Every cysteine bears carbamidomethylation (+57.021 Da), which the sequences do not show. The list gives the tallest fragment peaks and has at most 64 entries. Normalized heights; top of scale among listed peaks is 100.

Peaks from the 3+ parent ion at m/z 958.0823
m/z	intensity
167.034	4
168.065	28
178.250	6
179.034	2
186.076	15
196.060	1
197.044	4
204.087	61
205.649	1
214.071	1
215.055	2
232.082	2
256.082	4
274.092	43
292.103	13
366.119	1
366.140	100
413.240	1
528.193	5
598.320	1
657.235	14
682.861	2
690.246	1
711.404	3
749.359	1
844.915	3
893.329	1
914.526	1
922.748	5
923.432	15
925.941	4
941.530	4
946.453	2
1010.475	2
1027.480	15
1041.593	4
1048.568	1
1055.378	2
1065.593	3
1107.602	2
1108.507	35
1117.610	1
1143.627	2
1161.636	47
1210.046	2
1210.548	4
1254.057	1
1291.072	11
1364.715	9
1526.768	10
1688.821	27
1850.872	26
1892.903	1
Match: TPLTAN(+1913.68)ITK - 90%
Modifications: an N-glycan of composition HexNAc4Hex5NeuAc1 on N6 | Chemical formula: C115H194N16O67 | Precursor error: -0.5 ppm | Intensity explained: 74% | Bonds covered: 3 of 8 | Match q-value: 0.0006 | Residues whose order the peaks leave open: T1-T4, A5-N6, T8-K9
Ion assignments: 413.24 [b4], 598.32 [b6], 711.40 [b7], 168.07 [HexNAc-2H2O oxonium], 186.08 [HexNAc-H2O oxonium], 204.09 [HexNAc oxonium], 274.09 [NeuAc-H2O oxonium], 292.10 [NeuAc oxonium], 366.14 [HexHexNAc oxonium], 528.19 [Hex2HexNAc oxonium], 657.24 [HexHexNAcNeuAc oxonium], 682.86 [Y2^2], 844.92 [Y4^2], 925.94 [Y5^2], 1161.64 [Y1], 1364.72 [Y2], 1526.77 [Y3], 1688.82 [Y4], 1850.87 [Y5]

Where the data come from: Species: Homo sapiens. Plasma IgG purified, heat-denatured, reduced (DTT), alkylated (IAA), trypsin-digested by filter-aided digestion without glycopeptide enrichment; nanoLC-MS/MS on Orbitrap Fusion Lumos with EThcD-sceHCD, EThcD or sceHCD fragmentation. Sample conditions: material: blood plasma IgG; clinical group: healthy control. Digestion: trypsin. The spectra come from Orbitrap Fusion Lumos, and fragmentation was by HCD.